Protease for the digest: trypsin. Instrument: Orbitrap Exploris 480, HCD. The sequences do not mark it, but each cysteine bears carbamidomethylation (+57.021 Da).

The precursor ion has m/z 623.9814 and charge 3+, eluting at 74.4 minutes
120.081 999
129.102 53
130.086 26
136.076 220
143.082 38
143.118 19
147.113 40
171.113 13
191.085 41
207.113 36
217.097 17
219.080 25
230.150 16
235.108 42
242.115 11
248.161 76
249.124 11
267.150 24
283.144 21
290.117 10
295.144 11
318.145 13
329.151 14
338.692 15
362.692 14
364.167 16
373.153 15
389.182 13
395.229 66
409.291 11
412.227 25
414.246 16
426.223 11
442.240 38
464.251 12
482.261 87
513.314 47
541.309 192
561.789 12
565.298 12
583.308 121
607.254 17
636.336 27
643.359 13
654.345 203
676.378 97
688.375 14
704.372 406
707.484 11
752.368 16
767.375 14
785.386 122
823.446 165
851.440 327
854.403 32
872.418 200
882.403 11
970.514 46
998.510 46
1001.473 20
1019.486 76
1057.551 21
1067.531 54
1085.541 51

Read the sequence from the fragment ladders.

Neutral mass 1868.922 Da (precursor m/z 623.9814, 3+).

y ions: C-terminus first, starting mass water plus a proton (19.018):
y1 147.113: +128.095 = K
y2 248.161: +101.048 = T
y3 395.229: +147.068 = F
y4 482.261: +87.032 = S
y5 583.308: +101.047 = T
y6 654.345: +71.037 = A
y7 785.386: +131.041 = M
y8 872.418: +87.032 = S
y9 1019.486: +147.068 = F
Taking the last y ion from MH+ leaves 850.44 = an open gap

b ions read from the N-terminal end; the starting point is a proton (1.007):
b(n) 442.240: +441.233 = an open gap
b(n) 541.309: +99.069 = V
b(n) 704.372: +163.063 = Y
b(n) 851.440: +147.068 = F
b(n) 998.510: +147.070 = F
b(n) 1085.541: +87.031 = S

These steps get as far as (441.233 Da)VYFFSMATSFTK, leaving the gaps open.

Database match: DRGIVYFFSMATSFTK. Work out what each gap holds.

Gap 441.233 -> DRGI (441.234)
Peptide mass: 1868.913 Da (calculated).

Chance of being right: 0.99
Ion assignments: immonium F at 120.08; y1-H2O at 129.10; y1-NH3 at 130.09; immonium Y at 136.08; GI-CO internal at 143.12; y1 at 147.11; GI internal at 171.11; SM-CO internal at 191.09; FS-CO internal at 207.11; FS-H2O internal at 217.10; SM internal at 219.08; y2-H2O at 230.15; FS internal at 235.11; y2 at 248.16; FT internal at 249.12; FF-CO internal at 267.15; SMA internal at 290.12; FF internal at 295.14; y3 at 395.23; a4 at 414.25; b7++ at 426.22; b4 at 442.24; y4-H2O at 464.25; y4 at 482.26; a5 at 513.31; b5 at 541.31; y5-H2O at 565.30; y5 at 583.31; y6-H2O at 636.34; y6 at 654.35; a6 at 676.38; b6 at 704.37; y7-H2O at 767.38; y7 at 785.39; a7 at 823.45; b7 at 851.44; y8-H2O at 854.40; y8 at 872.42; a8 at 970.51; b8 at 998.51; y9-H2O at 1001.47; y9 at 1019.49; a9 at 1057.55; b9-H2O at 1067.53; b9 at 1085.54